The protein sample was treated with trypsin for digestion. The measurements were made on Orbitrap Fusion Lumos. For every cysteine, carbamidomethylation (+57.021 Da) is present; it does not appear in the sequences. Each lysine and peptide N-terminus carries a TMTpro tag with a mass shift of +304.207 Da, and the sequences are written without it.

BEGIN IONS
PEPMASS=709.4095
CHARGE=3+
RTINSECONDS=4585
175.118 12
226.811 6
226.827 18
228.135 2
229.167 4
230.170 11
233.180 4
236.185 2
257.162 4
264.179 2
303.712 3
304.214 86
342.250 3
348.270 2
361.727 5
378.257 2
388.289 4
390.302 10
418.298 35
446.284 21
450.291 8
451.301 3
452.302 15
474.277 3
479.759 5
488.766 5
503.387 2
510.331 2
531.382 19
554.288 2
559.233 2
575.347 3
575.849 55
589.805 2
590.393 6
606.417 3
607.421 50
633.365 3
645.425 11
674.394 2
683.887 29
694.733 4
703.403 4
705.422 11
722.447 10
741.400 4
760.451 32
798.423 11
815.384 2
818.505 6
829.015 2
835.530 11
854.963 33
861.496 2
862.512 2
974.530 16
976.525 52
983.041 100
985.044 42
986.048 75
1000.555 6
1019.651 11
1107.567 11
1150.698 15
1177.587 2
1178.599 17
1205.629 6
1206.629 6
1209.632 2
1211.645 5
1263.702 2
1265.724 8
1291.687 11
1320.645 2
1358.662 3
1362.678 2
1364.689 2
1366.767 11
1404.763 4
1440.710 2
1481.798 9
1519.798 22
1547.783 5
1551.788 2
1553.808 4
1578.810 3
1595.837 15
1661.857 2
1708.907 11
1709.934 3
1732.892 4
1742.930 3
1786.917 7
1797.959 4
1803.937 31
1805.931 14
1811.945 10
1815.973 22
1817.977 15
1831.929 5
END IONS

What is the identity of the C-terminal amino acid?
Arginine, written R.

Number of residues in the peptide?
The peptide is 13 residues long.

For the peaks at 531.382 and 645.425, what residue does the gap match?
It works out to 114.043, which fits asparagine (N) (residue mass 114.043).

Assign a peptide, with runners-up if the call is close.
LLNDTDMAIIDKR, very strong, 99%

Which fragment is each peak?
175.12 y1 | 228.14 int LN | 304.21 y2++ | 361.73 y3++ | 390.30 a1 | 418.30 b1 | 503.39 a2 | 510.33 y6++ | 531.38 b2 | 575.85 y7++ | 590.39 y2-NH3 | 607.42 y2 | 633.37 y8++ | 645.43 b3 | 683.89 y9++ | 703.40 p-H2O+++ | 705.42 y3-NH3 | 722.45 y3 | 741.40 y10++ | 760.45 b4 | 798.42 y11++ | 818.51 y4-NH3 | 835.53 y4 | 854.96 y12++ | 861.50 b5 | 976.53 b6 | 1019.65 y6 | 1107.57 b7 | 1150.70 y7 | 1178.60 b8 | 1265.72 y8 | 1291.69 b9 | 1366.77 y9 | 1404.76 b10 | 1481.80 y10 | 1519.80 b11 | 1578.81 y11-NH3 | 1595.84 y11 | 1708.91 y12

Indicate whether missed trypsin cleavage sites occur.
1, located after K12.